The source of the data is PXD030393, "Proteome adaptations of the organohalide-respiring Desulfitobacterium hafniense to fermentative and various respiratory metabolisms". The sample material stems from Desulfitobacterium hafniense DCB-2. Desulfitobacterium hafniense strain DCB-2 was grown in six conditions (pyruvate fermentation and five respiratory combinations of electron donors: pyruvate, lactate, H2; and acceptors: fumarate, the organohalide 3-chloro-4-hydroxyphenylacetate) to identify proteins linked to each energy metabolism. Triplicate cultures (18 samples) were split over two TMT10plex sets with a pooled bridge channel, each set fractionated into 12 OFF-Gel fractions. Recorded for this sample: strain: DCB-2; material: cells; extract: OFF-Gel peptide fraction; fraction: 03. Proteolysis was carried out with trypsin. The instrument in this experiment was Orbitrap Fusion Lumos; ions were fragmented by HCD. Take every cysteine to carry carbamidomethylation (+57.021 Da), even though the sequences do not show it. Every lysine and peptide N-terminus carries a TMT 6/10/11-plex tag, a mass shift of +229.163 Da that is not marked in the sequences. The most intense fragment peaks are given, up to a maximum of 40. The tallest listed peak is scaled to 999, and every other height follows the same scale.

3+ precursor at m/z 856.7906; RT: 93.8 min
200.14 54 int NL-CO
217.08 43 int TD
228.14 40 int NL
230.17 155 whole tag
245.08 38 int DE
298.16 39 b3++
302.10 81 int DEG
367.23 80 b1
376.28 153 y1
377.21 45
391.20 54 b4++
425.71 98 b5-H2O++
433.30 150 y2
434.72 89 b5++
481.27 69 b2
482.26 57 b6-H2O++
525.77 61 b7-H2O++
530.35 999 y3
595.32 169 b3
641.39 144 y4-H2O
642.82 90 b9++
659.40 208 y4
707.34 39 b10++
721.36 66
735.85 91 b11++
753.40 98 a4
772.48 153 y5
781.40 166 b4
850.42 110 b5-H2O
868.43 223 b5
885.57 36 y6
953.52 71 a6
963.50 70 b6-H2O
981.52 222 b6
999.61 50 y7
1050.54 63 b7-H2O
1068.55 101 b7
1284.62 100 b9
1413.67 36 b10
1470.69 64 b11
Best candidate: HNNWSLSTDEGVNLLEPGK
Match confidence: 99%
Modified residues: only the fixed ones; Monoisotopic mass: 2567.3386 Da; Precursor error: +4.4 ppm; Matched intensity: 98%; Backbone bonds with an ion: 17 of 18; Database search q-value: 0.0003; Protein match: Glutamine synthetase catalytic region (Dhaf_1327, B8G265); Organism: Desulfitobacterium hafniense; Precursor neutral mass: 2567.350 Da; Residues the ladder does not order: T8-D9